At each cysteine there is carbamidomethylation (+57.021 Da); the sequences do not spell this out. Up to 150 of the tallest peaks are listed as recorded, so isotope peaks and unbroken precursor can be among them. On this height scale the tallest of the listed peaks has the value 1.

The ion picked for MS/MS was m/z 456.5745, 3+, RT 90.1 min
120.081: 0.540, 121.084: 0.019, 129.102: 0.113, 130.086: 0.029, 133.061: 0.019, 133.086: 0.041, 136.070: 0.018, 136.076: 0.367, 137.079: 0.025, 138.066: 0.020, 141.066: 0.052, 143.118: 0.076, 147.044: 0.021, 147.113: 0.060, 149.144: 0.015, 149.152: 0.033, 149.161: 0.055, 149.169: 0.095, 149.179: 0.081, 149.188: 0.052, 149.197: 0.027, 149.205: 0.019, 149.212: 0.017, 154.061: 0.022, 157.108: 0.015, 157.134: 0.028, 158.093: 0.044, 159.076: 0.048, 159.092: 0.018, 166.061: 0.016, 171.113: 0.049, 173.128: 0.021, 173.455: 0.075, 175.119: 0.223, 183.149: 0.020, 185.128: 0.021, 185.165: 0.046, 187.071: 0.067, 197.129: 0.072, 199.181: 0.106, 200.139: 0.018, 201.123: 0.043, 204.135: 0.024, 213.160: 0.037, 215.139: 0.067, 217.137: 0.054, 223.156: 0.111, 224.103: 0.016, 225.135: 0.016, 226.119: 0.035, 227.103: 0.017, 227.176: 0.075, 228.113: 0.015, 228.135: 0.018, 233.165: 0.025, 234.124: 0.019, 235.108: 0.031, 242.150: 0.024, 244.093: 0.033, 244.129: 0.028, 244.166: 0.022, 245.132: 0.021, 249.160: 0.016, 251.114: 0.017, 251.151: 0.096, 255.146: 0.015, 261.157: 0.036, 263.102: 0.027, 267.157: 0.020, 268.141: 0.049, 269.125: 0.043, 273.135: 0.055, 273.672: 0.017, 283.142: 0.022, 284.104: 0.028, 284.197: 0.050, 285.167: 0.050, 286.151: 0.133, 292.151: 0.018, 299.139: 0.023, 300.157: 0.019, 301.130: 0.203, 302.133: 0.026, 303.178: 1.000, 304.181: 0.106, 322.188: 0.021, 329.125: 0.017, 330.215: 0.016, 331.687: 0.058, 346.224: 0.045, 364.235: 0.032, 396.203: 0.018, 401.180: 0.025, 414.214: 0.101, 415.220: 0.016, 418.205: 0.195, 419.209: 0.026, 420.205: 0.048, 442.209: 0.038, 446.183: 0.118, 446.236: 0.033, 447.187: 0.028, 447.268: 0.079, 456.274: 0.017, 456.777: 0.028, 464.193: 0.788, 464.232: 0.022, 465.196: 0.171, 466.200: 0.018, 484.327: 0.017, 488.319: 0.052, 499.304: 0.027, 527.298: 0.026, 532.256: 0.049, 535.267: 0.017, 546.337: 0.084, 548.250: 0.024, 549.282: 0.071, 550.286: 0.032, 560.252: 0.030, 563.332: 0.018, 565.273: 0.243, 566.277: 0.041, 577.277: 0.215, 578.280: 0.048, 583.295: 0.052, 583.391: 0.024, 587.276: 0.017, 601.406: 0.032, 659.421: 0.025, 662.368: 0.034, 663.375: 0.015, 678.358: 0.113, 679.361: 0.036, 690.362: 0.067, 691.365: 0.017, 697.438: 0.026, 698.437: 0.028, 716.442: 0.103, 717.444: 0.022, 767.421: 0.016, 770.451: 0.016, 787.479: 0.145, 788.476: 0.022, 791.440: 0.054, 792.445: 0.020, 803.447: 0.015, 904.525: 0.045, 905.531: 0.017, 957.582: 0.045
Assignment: YYHIILFDQR
Estimated confidence: 95%
Close rivals: n/a
PTMs: none
Formula: C66H94N16O16
Matched intensity: 63%
Backbone bonds with an ion: 7 of 9
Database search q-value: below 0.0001
Protein's organism: Fusobacterium nucleatum
Precursor neutral mass: 1366.702 Da
Order not fixed by the main ion series: Y1-H3
Annotation:
- y2, 303.178
- b3, 464.193
- immonium F, 120.081
- immonium Y, 136.076
- y4, 565.273
- y1, 175.119
- b4, 577.277
- int(YH), 301.130
- y3, 418.205
- b3 iso1, 465.196
- y2-NH3, 286.151
- b3-H2O, 446.183
- y5, 678.358
- int(HI-CO), 223.156
- int(II-CO), 199.181
- y2 iso1, 304.181
- int(YHI), 414.214
- int(HI), 251.151
- int(II), 227.176
- a4, 549.282
- b5, 690.362
- int(YH-CO), 273.135
- y6, 791.440
- y2-H2O, 285.167
- b4 iso1, 578.280
- y7, 904.525
- y1-NH3, 158.093
- y4 iso1, 566.277
- y5 iso1, 679.361
- a5, 662.368
- int(DQ), 244.093
- int(HII), 364.235
- a4 iso1, 550.286
- int(FD-CO), 235.108
- b3-H2O iso1, 447.187
- int(FD), 263.102
- y3 iso1, 419.209
- int(YHII), 527.298
- int(YH) iso1, 302.133
- immonium Y iso1, 137.079
- y3-NH3, 401.180
- y4-NH3, 548.250
- a2, 299.139
- y4^2, 283.142
- y6 iso1, 792.445
- immonium F iso1, 121.084
- b3 iso2, 466.200
- b5 iso1, 691.365
- y7 iso1, 905.531
- int(YHI) iso1, 415.220
- b6, 803.447
- y1-H2O, 157.108
- a5 iso1, 663.375

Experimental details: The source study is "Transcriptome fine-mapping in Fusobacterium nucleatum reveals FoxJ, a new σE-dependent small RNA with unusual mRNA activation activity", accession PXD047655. The sample comes from Fusobacterium nucleatum subsp. nucleatum ATCC 23726. The sample: strain: ATCC 23726; material: cells; genome: NZ_CP028109.1. Protease for the digest: trypsin. Instrument: Orbitrap Fusion, HCD.